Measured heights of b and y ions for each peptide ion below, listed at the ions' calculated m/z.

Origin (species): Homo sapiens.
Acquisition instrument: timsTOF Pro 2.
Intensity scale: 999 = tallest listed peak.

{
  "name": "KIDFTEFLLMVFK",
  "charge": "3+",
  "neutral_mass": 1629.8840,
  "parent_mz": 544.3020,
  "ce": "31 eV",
  "peaks": {"294.18": [999, "y2"], "357.21": [553, "b3"], "393.25": [190, "y3"], "504.28": [875, "b4"], "524.29": [784, "y4"], "605.33": [793, "b5"], "637.37": [578, "y5"], "734.37": [503, "b6"], "750.46": [578, "y6"], "881.44": [595, "b7"], "897.53": [74, "y7"], "994.52": [570, "b8"], "1502.80": [74, "y12"]}
}

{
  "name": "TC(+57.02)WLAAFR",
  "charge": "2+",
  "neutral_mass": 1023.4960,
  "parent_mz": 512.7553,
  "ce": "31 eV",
  "peaks": {"262.09": [48, "b2"], "322.19": [94, "y2"], "393.22": [126, "y3"], "448.16": [32, "b3"], "464.26": [372, "y4"], "561.25": [27, "b4"], "577.35": [634, "y5"], "632.29": [10, "b5"], "763.42": [999, "y6"], "923.46": [73, "y7"]}
}

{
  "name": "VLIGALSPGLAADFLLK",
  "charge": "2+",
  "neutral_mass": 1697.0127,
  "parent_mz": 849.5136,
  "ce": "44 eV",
  "peaks": {"454.30": [999, "b5"], "520.35": [654, "y4"], "567.39": [259, "b6"], "635.38": [358, "y5"], "654.42": [456, "b7"], "706.41": [592, "y6"], "777.45": [395, "y7"], "921.58": [339, "b10"], "1044.61": [401, "y10"], "1131.64": [358, "y11"], "1244.72": [358, "y12"], "1315.76": [278, "y13"], "1372.78": [389, "y14"]}
}